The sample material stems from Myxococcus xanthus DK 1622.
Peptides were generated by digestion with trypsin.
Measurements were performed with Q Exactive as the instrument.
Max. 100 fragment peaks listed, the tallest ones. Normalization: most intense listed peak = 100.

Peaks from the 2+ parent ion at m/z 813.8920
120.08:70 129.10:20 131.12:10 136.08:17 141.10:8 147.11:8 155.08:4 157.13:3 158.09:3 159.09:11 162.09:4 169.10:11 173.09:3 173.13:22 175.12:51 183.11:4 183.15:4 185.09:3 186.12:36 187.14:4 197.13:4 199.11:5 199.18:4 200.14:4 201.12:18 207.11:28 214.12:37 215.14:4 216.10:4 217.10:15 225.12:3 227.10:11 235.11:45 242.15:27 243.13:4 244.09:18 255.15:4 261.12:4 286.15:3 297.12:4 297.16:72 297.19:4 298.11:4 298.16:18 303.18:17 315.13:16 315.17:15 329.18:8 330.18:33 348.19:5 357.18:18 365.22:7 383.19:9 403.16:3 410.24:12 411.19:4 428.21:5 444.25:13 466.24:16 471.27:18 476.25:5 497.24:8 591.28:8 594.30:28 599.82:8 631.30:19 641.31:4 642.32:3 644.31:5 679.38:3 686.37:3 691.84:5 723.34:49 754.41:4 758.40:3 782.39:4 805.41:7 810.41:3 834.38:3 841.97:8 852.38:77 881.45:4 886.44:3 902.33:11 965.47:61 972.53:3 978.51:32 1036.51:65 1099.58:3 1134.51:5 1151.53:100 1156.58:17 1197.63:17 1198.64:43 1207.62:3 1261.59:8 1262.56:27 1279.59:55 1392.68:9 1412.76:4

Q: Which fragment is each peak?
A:
- 175.12: y1 +R
- 303.18: y2 +Q
- 466.24: y3 +Y
- 594.30: y4 +Q
- 723.34: y5 +E
- 852.38: y6 +E
- 965.47: y7 +L
- 1036.51: y8 +A
- 1151.53: y9 +D
- 1279.59: y10 +Q
- 1392.68: y11 +I
- 235.11: b2 +FS
- 348.19: b3 +I
- 476.25: b4 +Q
- 591.28: b5 +D
- 158.09: y1-NH3
- 286.15: y2-NH3
- 834.38: y6-H2O
- 1134.51: y9-NH3
- 1261.59: y10-H2O
- 1262.56: y10-NH3
- 631.30: y10-H2O(2+)
- 217.10: b2-H2O
- 330.18: b3-H2O
- 644.31: b6-H2O
- 886.44: b8-H2O
- 207.11: a2
- 173.13: int. SI-CO
- 183.11: int. SI-H2O
- 201.12: int. SI
- 215.14: int. LE-CO
- 216.10: int. QD-CO
- 225.12: int. LE-H2O
- 242.15: int. IQ
- 243.13: int. LE
- 244.09: int. QD
- 315.13: int. QDA
- 329.18: int. SIQ
- 357.18: int. IQD
- 428.21: int. IQDA
- 120.08: F immonium
- 136.08: Y immonium

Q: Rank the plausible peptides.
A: FSIQDALEEQYQR [99%]
Probable second peptide in the scan: YGHNEGDEPSFTQPAMYDIIR/3 at m/z 814.03, with y5 679.38, y7 881.45, b8 902.33, y8 978.51, y10 1207.62